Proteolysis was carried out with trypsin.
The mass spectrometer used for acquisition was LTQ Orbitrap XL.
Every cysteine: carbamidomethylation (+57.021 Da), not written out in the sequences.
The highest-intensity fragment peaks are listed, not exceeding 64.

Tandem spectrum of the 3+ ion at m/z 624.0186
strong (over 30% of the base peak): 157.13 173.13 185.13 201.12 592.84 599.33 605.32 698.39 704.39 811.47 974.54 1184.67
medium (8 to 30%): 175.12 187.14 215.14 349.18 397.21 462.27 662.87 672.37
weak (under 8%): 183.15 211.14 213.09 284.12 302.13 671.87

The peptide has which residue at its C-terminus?
Arginine, symbol R.

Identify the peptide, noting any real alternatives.
IAETLGTPLYLVHISSR (prob. 98%)

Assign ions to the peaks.
y10^2+ at 592.84, b2 at 185.13, y10 at 1184.67, internal-IS-CO at 173.13, y5 at 599.33, a2 at 157.13, y8 at 974.54, y7 at 811.47, y6 at 698.39, internal-IS at 201.12, y1 at 175.12, internal-TL-CO at 187.14, y12-H2O^2+ at 662.87, y3 at 349.18, internal-TL at 215.14, y4 at 462.27, b4-H2O at 397.21, internal-PL-CO at 183.15, internal-AET at 302.13, internal-PL at 211.14, internal-AET-H2O at 284.12, y12^2+ at 671.87

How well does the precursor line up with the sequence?
The calculated m/z equals 624.0193; accordingly, the error equals -1.1 ppm.

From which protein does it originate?
D-hydantoinase/dihydropyrimidinase (pydB, A0A140FWK2), residues 227 to 243.

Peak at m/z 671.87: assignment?
The m/z 671.87 peak is y12^2+, meaning the last 12 residues (GTPLYLVHISSR), charge 2+.